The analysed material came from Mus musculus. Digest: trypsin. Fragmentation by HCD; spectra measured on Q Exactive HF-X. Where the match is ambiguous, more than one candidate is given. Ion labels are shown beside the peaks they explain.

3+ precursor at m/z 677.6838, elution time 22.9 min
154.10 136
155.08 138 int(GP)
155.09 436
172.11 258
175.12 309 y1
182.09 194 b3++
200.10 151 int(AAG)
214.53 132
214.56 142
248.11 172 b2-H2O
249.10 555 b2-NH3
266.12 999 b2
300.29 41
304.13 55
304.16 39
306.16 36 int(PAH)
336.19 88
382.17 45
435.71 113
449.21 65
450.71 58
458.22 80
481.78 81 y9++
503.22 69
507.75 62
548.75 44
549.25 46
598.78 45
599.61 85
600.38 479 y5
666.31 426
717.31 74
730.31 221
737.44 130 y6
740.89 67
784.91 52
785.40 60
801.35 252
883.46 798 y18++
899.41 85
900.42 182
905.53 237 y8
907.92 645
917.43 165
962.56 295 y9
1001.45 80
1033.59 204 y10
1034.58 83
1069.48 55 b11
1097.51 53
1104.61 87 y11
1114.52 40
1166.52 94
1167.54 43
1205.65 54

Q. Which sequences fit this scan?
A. HQPTSTSSTAAGPAHPSKLR - 99%

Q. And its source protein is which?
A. E1A binding protein p400 (Ep400, F6R9G0), residues 198 to 217.

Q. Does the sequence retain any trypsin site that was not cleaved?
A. 1, C-terminal to K18.

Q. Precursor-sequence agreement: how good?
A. The theoretical value, m/z 677.6837, yields a relative error of +0.1 ppm.

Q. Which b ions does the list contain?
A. b2, b3 and b11.